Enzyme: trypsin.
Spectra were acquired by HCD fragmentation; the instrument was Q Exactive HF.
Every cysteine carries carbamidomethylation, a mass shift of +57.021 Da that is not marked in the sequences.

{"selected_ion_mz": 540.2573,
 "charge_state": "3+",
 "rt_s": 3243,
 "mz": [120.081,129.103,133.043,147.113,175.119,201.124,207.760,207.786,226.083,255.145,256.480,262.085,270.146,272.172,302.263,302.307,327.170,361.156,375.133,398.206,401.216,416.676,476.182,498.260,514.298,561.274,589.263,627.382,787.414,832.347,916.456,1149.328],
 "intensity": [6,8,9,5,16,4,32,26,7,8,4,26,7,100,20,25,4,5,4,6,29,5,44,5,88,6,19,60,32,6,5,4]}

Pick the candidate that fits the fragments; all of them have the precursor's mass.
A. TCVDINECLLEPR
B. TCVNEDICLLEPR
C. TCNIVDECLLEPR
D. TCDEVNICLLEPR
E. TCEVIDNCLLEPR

Final answer: A, TCVDINECLLEPR.

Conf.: secure
Labelled peaks: 175.119 y1+, 272.172 y2+, 401.216 y3+, 514.298 y4+, 627.382 y5+, 787.414 y6+, 916.456 y7+, 262.085 b2+, 361.156 b3+, 476.182 b4+, 589.263 b5+, 832.347 b7+, 255.145 y2-NH3+, 561.274 a5+, 375.133 internal-CVD, 133.043 immonium C(cam)